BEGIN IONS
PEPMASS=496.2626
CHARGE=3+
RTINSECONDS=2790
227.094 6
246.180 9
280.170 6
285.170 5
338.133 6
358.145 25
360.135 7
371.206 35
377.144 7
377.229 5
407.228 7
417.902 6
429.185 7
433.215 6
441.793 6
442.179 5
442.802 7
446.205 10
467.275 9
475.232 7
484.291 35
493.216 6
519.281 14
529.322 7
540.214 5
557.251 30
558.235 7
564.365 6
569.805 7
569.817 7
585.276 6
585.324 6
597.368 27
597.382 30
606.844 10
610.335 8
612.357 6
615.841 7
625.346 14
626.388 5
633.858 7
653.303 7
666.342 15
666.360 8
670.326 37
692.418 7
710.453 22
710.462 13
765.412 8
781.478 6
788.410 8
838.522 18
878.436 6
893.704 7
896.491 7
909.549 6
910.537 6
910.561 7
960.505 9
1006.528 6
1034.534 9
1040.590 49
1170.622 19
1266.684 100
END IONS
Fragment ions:
mz,ion
371.206,y3 +SHK
484.291,y4 +L
597.368,y5 +L
710.453,y6 +L
838.522,y7 +Q
909.549,y8 +A
1040.590,y9 +M
585.324,y10 2+ +E
1266.684,y11 +P
633.858,y11 2+
625.346,y11-NH3 2+
429.185,b4-H2O
358.145,PEM internal
670.326,PEMAQL internal
Peptide: GYPEMAQLLLSHK
P(correct): 0.99
Mods: none
Elemental formula: C67H107N17O19S
Theoretical neutral mass: 1485.7650 Da
Precursor mass error: +0.7 ppm
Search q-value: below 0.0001
Measured neutral mass: 1485.766 Da
Residues the ladder does not order: G1-Y2, S11-K13

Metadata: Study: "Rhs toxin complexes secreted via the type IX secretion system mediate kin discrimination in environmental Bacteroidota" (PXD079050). Sample from Chryseobacterium nematophagum. Conditions of this sample: material: culture supernatant (secreted proteins); genotype: wild type; time: overnight culture; extract: TCA precipitation. The proteins underwent trypsin digestion. Measurements were performed with timsTOF HT as the instrument.